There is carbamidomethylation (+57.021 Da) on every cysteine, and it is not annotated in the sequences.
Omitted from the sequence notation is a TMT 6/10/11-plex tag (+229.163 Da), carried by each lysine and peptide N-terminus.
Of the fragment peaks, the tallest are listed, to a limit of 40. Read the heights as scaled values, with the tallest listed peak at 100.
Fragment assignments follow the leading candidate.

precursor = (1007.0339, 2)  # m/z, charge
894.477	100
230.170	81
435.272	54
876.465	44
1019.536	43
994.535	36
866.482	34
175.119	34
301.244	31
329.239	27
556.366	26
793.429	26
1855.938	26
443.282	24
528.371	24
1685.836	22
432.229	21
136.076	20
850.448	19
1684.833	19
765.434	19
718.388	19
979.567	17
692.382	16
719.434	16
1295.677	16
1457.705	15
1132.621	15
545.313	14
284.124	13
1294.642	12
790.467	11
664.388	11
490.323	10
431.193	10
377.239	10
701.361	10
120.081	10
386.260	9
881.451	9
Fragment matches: 175.12 [y1]; 435.27 [y3]; 718.39 [y6]; 881.45 [y7]; 994.54 [y8]; 1294.64 [y11]; 1457.71 [y12]; 1684.83 [y15]; 329.24 [b1]; 386.26 [b2]; 443.28 [b3]; 556.37 [b4]; 719.43 [b5]; 790.47 [b6]; 1019.54 [b8]; 1132.62 [b9]; 1295.68 [b10]; 701.36 [y6-NH3]; 301.24 [a1]; 528.37 [a4]; 284.12 [internal PAD]; 431.19 [internal PADF]; 120.08 [immonium F]; 136.08 [immonium Y]; 230.17 [intact tag]; 1685.84 [y15 M+1]
Proposed sequence: VGGIYANDIYPADFIR
Conf.: 99%
Mods: only the fixed ones
Chemical formula: C91[13C]4H142N21[15N]O26
Calculated monoisotopic mass: 2012.0570 Da
Precursor error: -1.9 ppm
Explained intensity: 62%
Protein: GDP-L-fucose synthase (fcl, Q31MI9)
Observed mass: 2012.053 Da

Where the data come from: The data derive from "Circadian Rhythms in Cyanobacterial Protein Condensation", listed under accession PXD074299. The specimen is from Synechococcus elongatus PCC 7942 = FACHB-805. The study asks how the circadian clock controls glycogen metabolism in the cyanobacterium Synechococcus elongatus PCC 7942, focusing on rhythmic condensation of glycogen synthase GlgA. Cells collected at dawn and dusk were separated into insoluble pellet and soluble supernatant fractions, and their proteomes were compared by TMT-labelled quantitative proteomics. Conditions of this sample: strain: PCC 7942; time: dawn; extract: soluble supernatant fraction. Enzymatic digestion was performed using trypsin. The instrument in this experiment was Orbitrap Fusion Lumos; ions were fragmented by HCD.